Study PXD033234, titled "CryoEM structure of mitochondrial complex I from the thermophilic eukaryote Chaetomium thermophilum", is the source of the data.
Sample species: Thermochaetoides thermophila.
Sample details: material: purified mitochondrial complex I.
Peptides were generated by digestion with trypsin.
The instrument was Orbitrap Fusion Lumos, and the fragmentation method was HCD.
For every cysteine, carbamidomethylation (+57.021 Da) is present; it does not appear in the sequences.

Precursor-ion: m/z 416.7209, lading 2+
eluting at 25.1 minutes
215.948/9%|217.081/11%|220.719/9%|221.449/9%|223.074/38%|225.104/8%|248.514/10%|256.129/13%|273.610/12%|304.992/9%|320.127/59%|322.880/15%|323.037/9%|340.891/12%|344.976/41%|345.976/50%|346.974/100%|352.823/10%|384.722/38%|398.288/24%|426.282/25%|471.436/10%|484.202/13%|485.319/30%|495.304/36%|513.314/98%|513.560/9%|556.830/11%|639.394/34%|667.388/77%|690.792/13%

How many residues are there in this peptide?
The peptide is 8 residues long.

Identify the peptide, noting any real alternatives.
#1 GRLVSPGM(+15.99) (99%)

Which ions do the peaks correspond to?
y2: 223.074
y3-CH4SO: 256.129
y3: 320.127
precursor-CH4SO++: 384.722
a4: 398.288
b4: 426.282
a5: 485.319
b5-H2O: 495.304
b5: 513.314
a7: 639.394
b7: 667.388

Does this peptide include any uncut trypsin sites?
1, namely after R2.

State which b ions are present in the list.
b4, b5 and b7.

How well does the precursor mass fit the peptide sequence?
The theoretical m/z is 416.7209, which gives an error of 0.0 ppm.

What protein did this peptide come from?
NADH dehydrogenase [ubiquinone] flavoprotein 1, mitochondrial (CTHT_0040970, G0SA46, Chaetomium thermophilum), residues 500 to 507.